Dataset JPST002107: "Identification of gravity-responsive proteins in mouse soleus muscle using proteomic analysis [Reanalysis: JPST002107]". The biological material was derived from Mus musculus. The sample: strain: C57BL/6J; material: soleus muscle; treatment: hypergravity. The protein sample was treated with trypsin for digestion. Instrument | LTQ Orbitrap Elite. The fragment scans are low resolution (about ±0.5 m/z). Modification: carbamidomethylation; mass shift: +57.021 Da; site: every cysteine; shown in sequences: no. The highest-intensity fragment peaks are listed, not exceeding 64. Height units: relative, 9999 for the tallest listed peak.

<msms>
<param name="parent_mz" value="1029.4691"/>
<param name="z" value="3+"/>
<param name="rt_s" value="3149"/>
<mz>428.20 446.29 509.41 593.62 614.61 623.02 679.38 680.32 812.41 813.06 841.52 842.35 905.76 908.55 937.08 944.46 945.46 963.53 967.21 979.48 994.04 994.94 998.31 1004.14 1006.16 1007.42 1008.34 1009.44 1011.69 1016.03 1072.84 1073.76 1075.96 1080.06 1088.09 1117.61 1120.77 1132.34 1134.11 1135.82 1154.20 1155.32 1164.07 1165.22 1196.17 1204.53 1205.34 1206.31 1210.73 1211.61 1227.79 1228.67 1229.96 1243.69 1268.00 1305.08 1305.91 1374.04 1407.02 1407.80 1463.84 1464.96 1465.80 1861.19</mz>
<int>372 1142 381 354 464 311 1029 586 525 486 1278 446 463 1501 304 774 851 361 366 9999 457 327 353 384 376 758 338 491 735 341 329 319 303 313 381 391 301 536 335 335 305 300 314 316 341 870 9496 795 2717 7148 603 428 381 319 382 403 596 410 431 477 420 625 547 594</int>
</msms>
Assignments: y10+ 944.46 | y17++ 812.41 | y25++ 1204.53 | b8+ 679.38 | b16+ 1463.84 | y13-NH3+ 1210.73 | b8+ 13C 680.32
Top candidate: GLP(+15.99)GPP(+15.99)GAP(+15.99)GPQGFQGP(+15.99)PGEPGEP(+15.99)GGSGP(+15.99)MGPR (10%); alternatively GLP(+15.99)GP(+15.99)PGAP(+15.99)GPQGFQGPP(+15.99)GEPGEP(+15.99)GGSGP(+15.99)MGPR (10%); alternatively GLP(+15.99)GP(+15.99)PGAP(+15.99)GPQGFQGP(+15.99)P(+15.99)GEPGEP(+15.99)GGSGPMGPR (10%)
Precursor neutral mass: 3085.385 Da